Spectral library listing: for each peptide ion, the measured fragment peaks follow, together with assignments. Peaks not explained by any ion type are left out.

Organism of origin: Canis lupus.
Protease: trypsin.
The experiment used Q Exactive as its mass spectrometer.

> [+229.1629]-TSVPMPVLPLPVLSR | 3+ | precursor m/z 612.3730
(158.092 0.03) [y1-NH3+]
(169.134 0.54) [int. VP-CO]
(173.128 0.06) [int. LS-CO]
(175.119 0.17) [y1+]
(183.149 0.28) [int. LP-CO]
(197.129 0.52) [int. VP]
(201.106 0.04) [int. PM-CO]
(201.124 0.06) [int. LS]
(211.144 0.20) [int. LP]
(229.100 0.05) [int. PM]
(230.171 0.20) [cleaved tag]
(245.125 0.04) [y2-NH3+]
(262.151 0.04) [y2+]
(286.181 0.13) [y5++]
(310.213 0.17) [int. PVL]
(331.218 0.06) [b1+]
(358.207 0.05) [y3-NH3+]
(375.234 0.05) [y3+]
(407.264 0.06) [int. PVLP]
(418.250 0.22) [b2+]
(474.302 0.04) [y4+]
(489.323 0.15) [a3+]
(517.319 0.92) [b3+]
(554.330 0.07) [y5-NH3+]
(571.357 0.46) [y5+]
(614.371 0.11) [b4+]
(684.436 0.05) [y6+]
(717.417 0.12) [a5+]
(745.412 0.87) [b5+]
(781.493 1.00) [y7+]
(894.578 0.20) [y8+]
(913.538 0.08) [a7+]
(941.530 0.16) [b7+]
(993.643 0.04) [y9+]
(1090.700 0.15) [y10+]
Reliability: 99%

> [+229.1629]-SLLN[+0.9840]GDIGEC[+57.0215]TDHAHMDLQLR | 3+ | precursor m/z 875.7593
(101.071 0.10) [Q immonium]
(102.055 0.12) [E immonium]
(110.071 1.00) [H immonium]
(133.043 0.21) [C(cam) immonium]
(175.119 0.50) [y1+]
(209.103 0.15) [int. HA]
(230.170 0.97) [cleaved tag]
(317.202 0.19) [b1+]
(430.287 0.17) [b2+]
(529.346 0.46) [y4+]
(543.371 0.13) [b3+]
(560.788 0.20) [y9++]
(644.375 0.15) [y5+]
(658.398 0.34) [b4+]
(775.415 0.24) [y6+]
(821.880 0.12) [b13++]
(830.447 0.62) [b6+]
(857.399 0.12) [b14++]
(869.755 0.19) [p-H2O+++]
(898.411 0.12) [y15++]
(912.473 0.52) [y7+]
(943.533 0.13) [b7+]
(983.510 0.33) [y8+]
(1000.550 0.13) [b8+]
(1048.965 0.11) [b17++]
(1120.574 0.14) [y9+]
(1129.595 0.14) [b9+]
(1505.700 0.18) [b12+]
Reliability: 99%

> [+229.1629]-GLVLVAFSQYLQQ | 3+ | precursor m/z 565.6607
(101.071 0.28) [Q immonium]
(120.081 0.98) [F immonium]
(136.076 0.45) [Y immonium]
(147.076 0.55) [y1+]
(191.118 0.11) [int. AF-CO]
(216.098 0.28) [int. SQ]
(219.113 0.08) [int. AF]
(230.170 0.17) [cleaved tag]
(235.108 0.05) [int. FS]
(242.150 0.07) [int. LQ]
(249.161 0.06) [int. YL-CO]
(257.125 0.32) [y2-H2O+]
(258.107 0.22) [y2-NH3+]
(264.134 0.05) [int. QY-CO]
(275.135 0.07) [y2+]
(277.156 0.05) [int. YL]
(287.193 0.05) [b1+]
(292.130 0.04) [int. QY]
(345.156 0.07) [int. FSQ-H2O]
(363.167 0.06) [int. FSQ]
(372.281 0.06) [a2+]
(379.161 0.12) [int. SQY]
(400.275 0.24) [b2+]
(405.216 0.05) [int. QYL]
(471.352 0.09) [a3+]
(492.248 0.03) [int. SQYL]
(499.345 0.75) [b3+]
(584.433 0.06) [a4+]
(612.429 1.00) [b4+]
(711.497 0.50) [b5+]
(782.534 0.43) [b6+]
(929.603 0.06) [b7+]
Reliability: 99%

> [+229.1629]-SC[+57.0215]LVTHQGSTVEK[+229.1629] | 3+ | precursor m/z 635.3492
(101.071 0.07) [Q immonium]
(110.071 1.00) [H immonium]
(186.087 0.02) [int. QG]
(211.119 0.04) [int. TH-CO]
(230.170 0.24) [cleaved tag]
(239.114 0.07) [int. TH]
(266.125 0.08) [int. HQ]
(317.203 0.03) [b1+]
(376.276 0.23) [y1+]
(455.245 0.05) [b6-H2O++]
(464.250 0.10) [b6++]
(477.233 0.13) [b2+]
(480.273 0.05) [y7-H2O++]
(487.310 0.03) [y2-H2O+]
(505.319 0.27) [y2+]
(528.279 0.15) [b7++]
(556.790 0.08) [b8++]
(557.805 0.05) [y8++]
(562.322 0.07) [a3+]
(590.317 0.25) [b3+]
(600.306 0.04) [b9++]
(604.388 0.12) [y3+]
(608.329 0.02) [y9++]
(629.343 0.04) [p-H2O+++]
(629.675 0.13) [p-NH3+++]
(641.822 0.03) [b10-H2O++]
(650.827 0.02) [b10++]
(661.391 0.05) [a4+]
(689.386 0.29) [b4+]
(705.436 0.11) [y4+]
(762.435 0.03) [a5+]
(772.423 0.13) [b5-H2O+]
(790.434 0.36) [b5+]
(792.461 0.12) [y5+]
(831.476 0.02) [y6-H2O+]
(849.489 0.35) [y6+]
(899.502 0.03) [a6+]
(927.493 0.05) [b6+]
(959.534 0.02) [y7-H2O+]
(960.523 0.08) [y7-NH3+]
(977.548 0.11) [y7+]
Reliability: 99%

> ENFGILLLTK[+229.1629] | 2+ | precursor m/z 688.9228
(102.055 0.16) [a1+]
(120.081 1.00) [F immonium]
(199.180 0.08) [int. IL-CO]
(205.097 0.05) [int. FG]
(216.098 0.06) [a2+]
(226.083 0.19) [b2-H2O+]
(227.176 0.09) [int. IL]
(230.170 0.64) [cleaved tag]
(234.124 0.06) [int. NF-CO]
(244.093 0.28) [b2+]
(262.119 0.09) [int. NF]
(284.198 0.06) [int. GIL]
(318.182 0.08) [int. FGI]
(319.140 0.10) [int. NFG]
(373.150 0.19) [b3-H2O+]
(376.276 0.63) [y1+]
(391.160 0.06) [b3+]
(430.172 0.23) [b4-H2O+]
(431.158 0.11) [b4-NH3+]
(448.183 0.12) [b4+]
(477.324 0.76) [y2+]
(544.244 0.06) [b5-NH3+]
(561.262 0.05) [b5+]
(590.407 0.65) [y3+]
(657.324 0.05) [b6-NH3+]
(703.492 0.47) [y4+]
(816.576 0.48) [y5+]
(986.688 0.09) [y7+]
Reliability: 99%

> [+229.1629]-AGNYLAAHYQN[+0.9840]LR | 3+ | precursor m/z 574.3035
(110.071 1.00) [H immonium]
(112.087 0.05) [R-NH3 immonium]
(136.076 0.62) [Y immonium]
(158.093 0.07) [y1-NH3+]
(175.119 0.30) [y1+]
(181.110 0.04) [int. AH-CO]
(209.104 0.08) [int. AH]
(230.171 0.38) [cleaved tag]
(271.177 0.06) [y2-NH3+]
(273.135 0.05) [int. HY-CO]
(273.212 0.04) [a1+]
(280.141 0.04) [int. AAH]
(288.203 1.00) [y2+]
(301.130 0.07) [int. HY]
(301.208 0.03) [b1+]
(358.229 0.04) [b2+]
(403.231 0.06) [y3+]
(407.157 0.02) [int. YQN[+0.9840]]
(416.206 0.08) [y6++]
(444.273 0.06) [a3+]
(472.272 0.41) [b3+]
(531.289 0.07) [y4+]
(544.217 0.05) [int. HYQN[+0.9840]]
(595.812 0.02) [b9++]
(607.341 0.20) [a4+]
(635.335 0.50) [b4+]
(694.352 0.18) [y5+]
(717.353 0.06) [b11++]
(720.427 0.05) [a5+]
(748.419 0.18) [b5+]
(791.458 0.02) [a6+]
(819.457 0.20) [b6+]
(831.411 0.09) [y6+]
(862.499 0.03) [a7+]
(890.494 0.21) [b7+]
(902.446 0.09) [y7+]
(973.483 0.10) [y8+]
Reliability: 99%